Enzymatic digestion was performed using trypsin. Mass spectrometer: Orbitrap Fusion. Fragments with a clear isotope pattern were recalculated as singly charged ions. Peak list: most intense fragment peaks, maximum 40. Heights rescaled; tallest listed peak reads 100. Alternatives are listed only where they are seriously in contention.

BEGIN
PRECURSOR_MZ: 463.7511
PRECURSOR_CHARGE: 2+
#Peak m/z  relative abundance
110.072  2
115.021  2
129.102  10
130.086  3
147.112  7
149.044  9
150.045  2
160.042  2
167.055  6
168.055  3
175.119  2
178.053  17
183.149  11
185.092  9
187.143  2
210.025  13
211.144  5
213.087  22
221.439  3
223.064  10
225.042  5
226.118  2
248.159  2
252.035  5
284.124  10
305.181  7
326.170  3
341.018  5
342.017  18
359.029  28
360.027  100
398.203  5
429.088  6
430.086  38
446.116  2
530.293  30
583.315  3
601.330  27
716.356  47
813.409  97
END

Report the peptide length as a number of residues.
Residue count: 9.

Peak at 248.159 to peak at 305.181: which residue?
The residue matching the gap of 57.022 is glycine (G), residue mass 57.021.

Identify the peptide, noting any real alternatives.
LPDAPQGTK, probability 99%

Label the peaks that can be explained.
129.10 (y(1)-H2O), 130.09 (y(1)-NH3), 147.11 (y(1)), 183.15 (a(2)), 185.09 (int. PD-CO), 211.14 (b(2)), 213.09 (int. PD), 226.12 (int. PQ), 248.16 (y(2)), 284.12 (int. PDA), 305.18 (y(3)), 326.17 (b(3)), 398.20 (y(8)-H2O^2), 530.29 (y(5)), 583.32 (y(6)-H2O), 601.33 (y(6)), 716.36 (y(7)), 813.41 (y(8))

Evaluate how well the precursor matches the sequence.
Using the theoretical m/z of 463.7507, one obtains an error of +0.8 ppm.

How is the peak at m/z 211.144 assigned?
The ion at m/z 211.144 is b(2), corresponding to the first 2 residues (LP), charge 1+.

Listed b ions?
b2 and b3.